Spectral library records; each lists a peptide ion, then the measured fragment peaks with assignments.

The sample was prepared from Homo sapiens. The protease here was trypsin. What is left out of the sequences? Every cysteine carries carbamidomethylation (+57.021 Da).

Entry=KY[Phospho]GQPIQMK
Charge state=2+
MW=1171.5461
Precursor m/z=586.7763
261.160 252
278.149 568 y2
280.145 287
305.625 330
351.171 279
355.108 215 b2-NH3
357.314 242
363.206 304
370.175 220
395.107 258
401.260 226
406.212 1000 y3
423.044 207
434.713 271
440.138 199
446.124 371
453.675 275
460.288 229
471.244 223
477.191 236
501.310 180
502.303 318
503.109 325
522.175 188
538.252 352
539.196 189 b4-H2O
540.178 226 b4-NH3
540.199 207
541.678 272
552.228 282
558.214 578
569.252 258
569.752 330
577.662 381
577.684 272
577.992 245
578.268 311 parent-NH3^2
578.275 320
578.766 549
581.911 314
616.349 519 y5
617.353 677
638.306 247
651.358 357
654.274 228 b5
667.922 366
680.666 250
681.266 212
688.970 387
697.995 314
765.833 291
767.340 449 b6
784.374 275
784.384 252
803.421 268
817.418 185
822.382 215
853.747 260
853.756 248
895.404 291 b7
908.790 212
950.447 220
982.382 193
1044.449 373 y8
$$$$
Probability: 0.90

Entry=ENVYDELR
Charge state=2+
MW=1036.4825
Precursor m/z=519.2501
215.058 18
247.109 22
259.164 33
280.128 63
280.136 36
288.201 63 y2
288.211 26
297.155 26
343.161 42 b3
382.211 32
391.138 29
399.173 44
399.228 40 y3-H2O
408.137 60 int(YDE)
417.245 93 y3
442.783 21
442.806 14
443.178 15
443.193 165
460.213 34
461.202 85
471.184 22
487.257 14
487.717 42
502.305 28
503.310 33
514.269 36
516.255 50
517.233 26
532.271 457 y4
532.283 137
532.325 34
534.337 19
597.961 19
600.402 19
601.905 16
617.353 25
629.336 18
665.358 181
665.388 14
678.308 54 y5-NH3
680.316 29
680.331 29
681.321 30
695.335 1000 y5
695.359 156
695.404 25
696.388 55
705.320 72
776.393 43 y6-H2O
777.415 28
778.387 27
794.401 641 y6
794.443 37
795.417 32
796.439 22
804.400 30
811.396 15
890.250 32
891.426 24 y7-NH3
900.451 30
908.441 92 y7
910.457 36
919.408 38
$$$$
Probability: 0.99